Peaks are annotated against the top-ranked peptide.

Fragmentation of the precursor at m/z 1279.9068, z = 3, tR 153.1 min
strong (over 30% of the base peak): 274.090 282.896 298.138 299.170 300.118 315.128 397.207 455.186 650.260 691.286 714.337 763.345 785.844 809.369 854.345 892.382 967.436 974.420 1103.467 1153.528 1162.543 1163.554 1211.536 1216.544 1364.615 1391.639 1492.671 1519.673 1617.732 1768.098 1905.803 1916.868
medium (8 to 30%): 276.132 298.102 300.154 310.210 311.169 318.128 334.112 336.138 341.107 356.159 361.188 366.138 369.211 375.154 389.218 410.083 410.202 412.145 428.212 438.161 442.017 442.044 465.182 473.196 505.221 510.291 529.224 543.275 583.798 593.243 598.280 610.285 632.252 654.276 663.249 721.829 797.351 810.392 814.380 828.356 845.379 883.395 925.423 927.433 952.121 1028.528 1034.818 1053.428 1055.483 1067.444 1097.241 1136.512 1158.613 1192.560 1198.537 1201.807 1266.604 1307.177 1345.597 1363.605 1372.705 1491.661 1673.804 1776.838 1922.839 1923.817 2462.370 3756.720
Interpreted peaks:
- int. PEA, 298.14
- b12, 1216.54
- int. PEAV, 397.21
- y8, 892.38
- b8, 714.34
- b11, 1103.47
- int. GEQ, 315.13
- b13 isotope, 1364.62
- b14 isotope, 1492.67
- y14, 1519.67
- y6, 650.26
- b6-18, 455.19
- b19-17, 1905.80
- y7, 763.35
- b10, 974.42
- int. LGQ, 299.17
- b9, 845.38
- b12-18, 1198.54
- b9-17, 828.36
- b19, 1922.84
- b14, 1491.66
- y4, 465.18
- b13, 1363.61
- y3-18, 318.13
- y3, 336.14
- int. GEQL, 428.21
- b13-18, 1345.60
- y6-18, 632.25
- b6, 473.20
- int. PEAVL, 510.29
- int. EAV, 300.15
- y5, 593.24
- int. LFQ, 389.22
Candidate: AGSAGEQLMEELFQGEGGMPEAVLGNEDVELGQESTE - good, 90%
Elemental formula: C159H249N41O65S2 | Calculated monoisotopic mass: 3836.6881 Da | Bonds covered: 16 of 36 | From protein: WD repeat-containing protein 11 (WDR11, A0A671XGM0) | Location: 1207-1243 | Species: Sparus aurata | Residues the ladder does not order: A1-E6, Q7-L8, G15-M19, P20-V23, L24-V29, S35-E37

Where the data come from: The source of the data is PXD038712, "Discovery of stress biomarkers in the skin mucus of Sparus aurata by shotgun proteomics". Species of origin: Sparus aurata. Sample details: material: skin mucus; treatment: hypoxia. Digested with trypsin. Instrument | Q Exactive.